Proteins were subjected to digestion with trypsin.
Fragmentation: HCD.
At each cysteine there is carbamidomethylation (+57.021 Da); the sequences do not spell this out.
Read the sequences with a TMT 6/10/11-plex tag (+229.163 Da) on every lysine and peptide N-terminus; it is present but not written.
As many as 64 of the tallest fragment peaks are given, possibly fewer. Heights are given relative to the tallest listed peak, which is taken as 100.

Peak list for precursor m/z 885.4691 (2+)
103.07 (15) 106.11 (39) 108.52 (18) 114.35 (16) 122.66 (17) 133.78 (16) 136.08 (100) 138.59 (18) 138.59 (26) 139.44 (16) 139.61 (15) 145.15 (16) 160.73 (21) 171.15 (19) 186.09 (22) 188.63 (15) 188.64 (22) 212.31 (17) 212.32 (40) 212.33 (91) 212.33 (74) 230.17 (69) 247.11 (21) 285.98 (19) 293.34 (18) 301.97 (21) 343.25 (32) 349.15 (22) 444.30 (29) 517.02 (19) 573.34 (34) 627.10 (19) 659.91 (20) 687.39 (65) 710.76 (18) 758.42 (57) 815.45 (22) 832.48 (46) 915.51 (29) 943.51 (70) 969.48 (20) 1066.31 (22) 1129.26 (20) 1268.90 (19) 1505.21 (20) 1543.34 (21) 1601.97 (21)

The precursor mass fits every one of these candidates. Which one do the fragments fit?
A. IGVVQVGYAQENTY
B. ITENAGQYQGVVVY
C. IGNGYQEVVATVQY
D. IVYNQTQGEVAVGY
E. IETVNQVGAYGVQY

B, that is, ITENAGQYQGVVVY. Series b and y, matched ions: 1 for A, 7 for B, 1 for C, 1 for D and 2 for E.

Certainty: confident
Peak labels:
ion	m/z
imm Y	136.08
intact tag	230.17
b1	343.25
int. GQY	349.15
b2	444.30
b3	573.34
b4	687.39
b5	758.42
b6	815.45
a7	915.51
b7	943.51